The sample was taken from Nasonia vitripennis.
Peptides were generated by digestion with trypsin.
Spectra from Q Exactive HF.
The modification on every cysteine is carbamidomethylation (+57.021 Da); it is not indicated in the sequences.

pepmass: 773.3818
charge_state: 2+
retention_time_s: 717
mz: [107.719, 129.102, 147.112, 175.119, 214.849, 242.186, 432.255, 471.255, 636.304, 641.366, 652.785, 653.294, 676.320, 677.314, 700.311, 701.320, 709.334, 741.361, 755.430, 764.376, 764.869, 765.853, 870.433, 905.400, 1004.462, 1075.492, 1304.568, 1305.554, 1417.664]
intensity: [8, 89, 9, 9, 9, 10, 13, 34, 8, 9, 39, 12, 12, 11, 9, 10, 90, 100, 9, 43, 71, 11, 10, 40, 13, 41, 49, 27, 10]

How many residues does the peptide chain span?
The peptide has 13 residues.

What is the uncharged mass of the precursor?
Applying (m/z − 1.00728) × 2 yields 1544.749 Da.

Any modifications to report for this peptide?
No, nothing to report.

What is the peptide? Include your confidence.
KINDAVNDEDREK
Estimated confidence: confident, 99%
Could also be: none

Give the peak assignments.
y1-H2O 129.10, y1 147.11, b2 242.19, y3 432.26, b4 471.26, b6 641.37, y11²⁺ 652.79, y5 676.32, y12²⁺ 709.33, precursor-H2O²⁺ 764.38, precursor-NH3²⁺ 764.87, b8 870.43, y7 905.40, y8 1004.46, y9 1075.49, y11 1304.57, y12 1417.66

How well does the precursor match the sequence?
A theoretical m/z of 773.3788 puts the error at +3.9 ppm.